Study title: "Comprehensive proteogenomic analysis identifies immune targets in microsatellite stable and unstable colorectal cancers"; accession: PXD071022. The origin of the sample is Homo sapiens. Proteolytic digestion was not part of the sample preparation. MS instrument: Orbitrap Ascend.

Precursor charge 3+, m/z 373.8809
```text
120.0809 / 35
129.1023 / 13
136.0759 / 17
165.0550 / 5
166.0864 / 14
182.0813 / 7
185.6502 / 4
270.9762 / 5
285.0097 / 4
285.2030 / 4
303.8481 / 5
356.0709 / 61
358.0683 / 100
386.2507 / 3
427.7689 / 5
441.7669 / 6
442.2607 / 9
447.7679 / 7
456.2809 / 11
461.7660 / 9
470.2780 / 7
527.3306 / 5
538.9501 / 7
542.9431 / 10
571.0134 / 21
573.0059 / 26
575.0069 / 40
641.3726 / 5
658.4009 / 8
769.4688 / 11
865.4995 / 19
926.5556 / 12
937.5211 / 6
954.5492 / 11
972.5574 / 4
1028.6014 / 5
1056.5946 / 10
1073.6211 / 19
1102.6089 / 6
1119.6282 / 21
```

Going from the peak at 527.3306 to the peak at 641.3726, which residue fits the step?
The residue mass of asparagine (N) is 114.0429, which matches the gap of 114.0420.

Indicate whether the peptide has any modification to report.
No, none to report.

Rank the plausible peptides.
1. RKLENKNAF (prob. 99%)

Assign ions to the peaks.
y1 = 166.0864, b2 = 285.2030, b4 = 527.3306, b5 = 641.3726, b6 = 769.4688, b7(2+) = 442.2607, b8 = 954.5492, b7-H2O = 865.4995, b8-NH3 = 937.5211, a8 = 926.5556, parent = 1119.6282, F immonium = 120.0809

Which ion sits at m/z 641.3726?
At m/z 641.3726 the ion is b5, which denotes the first 5 residues (RKLEN), charge 1+.

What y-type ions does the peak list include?
y1.

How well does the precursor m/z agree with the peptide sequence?
The m/z calculates to 373.8805, so the error is +1.1 ppm.